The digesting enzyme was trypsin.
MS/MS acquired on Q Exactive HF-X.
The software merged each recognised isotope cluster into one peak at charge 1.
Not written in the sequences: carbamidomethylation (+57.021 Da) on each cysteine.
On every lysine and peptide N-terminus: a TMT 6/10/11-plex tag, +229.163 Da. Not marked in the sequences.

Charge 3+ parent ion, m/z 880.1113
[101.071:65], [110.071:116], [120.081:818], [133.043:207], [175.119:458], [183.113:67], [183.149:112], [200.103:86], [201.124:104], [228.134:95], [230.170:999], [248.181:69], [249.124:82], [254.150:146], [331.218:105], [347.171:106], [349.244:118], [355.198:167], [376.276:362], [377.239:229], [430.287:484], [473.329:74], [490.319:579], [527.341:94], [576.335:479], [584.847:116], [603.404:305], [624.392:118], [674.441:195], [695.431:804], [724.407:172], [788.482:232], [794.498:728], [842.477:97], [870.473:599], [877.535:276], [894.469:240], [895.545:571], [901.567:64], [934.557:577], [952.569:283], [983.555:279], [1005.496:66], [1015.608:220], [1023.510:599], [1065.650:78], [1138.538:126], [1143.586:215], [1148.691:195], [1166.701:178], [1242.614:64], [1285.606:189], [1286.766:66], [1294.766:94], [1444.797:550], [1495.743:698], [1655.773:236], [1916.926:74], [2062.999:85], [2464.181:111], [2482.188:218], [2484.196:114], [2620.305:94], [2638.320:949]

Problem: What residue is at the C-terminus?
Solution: Arginine, symbol R.

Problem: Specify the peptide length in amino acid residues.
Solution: 17 residues long.

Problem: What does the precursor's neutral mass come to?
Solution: Applying (m/z − 1.00728) × 3 yields 2637.312 Da.

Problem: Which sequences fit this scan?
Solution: {"FAQFFLCPLFDESCKDR": "99%"}

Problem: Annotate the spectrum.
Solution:
230.170: cleaved tag
2638.320: precursor
120.081: imm(F)
1495.743: y10
1023.510: y6
870.473: b5
576.335: b3
175.119: y1
983.555: b6
894.469: y5
1655.773: y11
377.239: b1
1143.586: b7
133.043: imm(C(cam))
1285.606: y8
1138.538: y7
349.244: a1
347.171: internal AQF
842.477: a5
2062.999: y14
1005.496: y6-H2O
101.071: imm(Q)

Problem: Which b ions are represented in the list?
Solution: b1, b3, b5, b6 and b7.

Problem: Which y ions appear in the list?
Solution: y1, y5, y6, y7, y8, y10, y11 and y14.

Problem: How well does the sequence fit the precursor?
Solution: The expected m/z is 880.1115, making the error -0.2 ppm.

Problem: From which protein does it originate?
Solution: Insulin-degrading enzyme (IDE, P14735), residues 165 to 181.